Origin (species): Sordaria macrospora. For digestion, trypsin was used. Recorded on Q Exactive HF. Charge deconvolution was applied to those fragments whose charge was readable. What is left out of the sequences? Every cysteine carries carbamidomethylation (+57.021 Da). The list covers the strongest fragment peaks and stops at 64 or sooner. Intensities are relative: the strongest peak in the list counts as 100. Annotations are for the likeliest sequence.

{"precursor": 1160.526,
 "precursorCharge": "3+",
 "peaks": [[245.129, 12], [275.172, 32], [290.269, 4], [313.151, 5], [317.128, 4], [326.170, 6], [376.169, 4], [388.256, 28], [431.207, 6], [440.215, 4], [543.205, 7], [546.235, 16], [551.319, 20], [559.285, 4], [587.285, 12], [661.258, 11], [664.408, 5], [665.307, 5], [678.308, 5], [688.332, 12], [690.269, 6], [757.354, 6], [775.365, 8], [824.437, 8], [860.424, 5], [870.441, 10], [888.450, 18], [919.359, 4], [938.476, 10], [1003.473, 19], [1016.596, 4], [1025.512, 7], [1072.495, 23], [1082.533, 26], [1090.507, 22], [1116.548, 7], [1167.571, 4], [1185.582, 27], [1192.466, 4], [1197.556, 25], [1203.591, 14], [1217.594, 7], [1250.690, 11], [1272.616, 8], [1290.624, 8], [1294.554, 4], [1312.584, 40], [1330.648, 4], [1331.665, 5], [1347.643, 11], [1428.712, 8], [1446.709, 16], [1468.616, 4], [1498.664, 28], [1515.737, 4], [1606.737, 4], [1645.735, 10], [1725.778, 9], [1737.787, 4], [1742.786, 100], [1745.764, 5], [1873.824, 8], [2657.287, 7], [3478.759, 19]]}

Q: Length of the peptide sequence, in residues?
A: Peptide length = 32 residues.

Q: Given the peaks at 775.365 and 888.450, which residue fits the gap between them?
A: The gap equals 113.085 and corresponds to leucine or isoleucine (L/I), which has a residue mass of 113.084.

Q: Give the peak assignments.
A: 245.129 int PF; 275.172 y3+; 317.128 int GVC; 326.170 b3+; 376.169 int MPF; 388.256 y4+; 431.207 int PFW; 440.215 b5+; 546.235 int PFWD; 551.319 y5+; 559.285 a6+; 587.285 b6+; 661.258 int PFWDD; 664.408 y6+; 688.332 b7+; 757.354 b8-H2O+; 775.365 b8+; 824.437 y7+; 870.441 b9-H2O+; 888.450 b9+; 938.476 y8+; 1003.473 b10+; 1025.512 y9+; 1072.495 b11-H2O+; 1082.533 y10+; 1090.507 b11+; 1185.582 b12-H2O+; 1197.556 y11+; 1203.591 b12+; 1272.616 b13-H2O+; 1290.624 b13+; 1312.584 y12+; 1347.643 b14+; 1428.712 b15-H2O+; 1446.709 b15+; 1498.664 y13+; 1606.737 b16+; 1645.735 y14+; 1737.787 b17+; 1742.786 y15+; 1873.824 y16+

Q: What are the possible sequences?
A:
1) DPIGGFTSLDSISGVCMPFWDDGSNCLYLAGK (0.98)

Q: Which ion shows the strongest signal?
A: Peak at m/z 1742.786, assigned y15+: the last 15 residues (PFWDDGSNCLYLAGK), charge 1+.

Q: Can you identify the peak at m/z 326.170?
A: m/z 326.170: b3+, the first 3 residues (DPI), charge 1+.

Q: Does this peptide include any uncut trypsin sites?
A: It has none.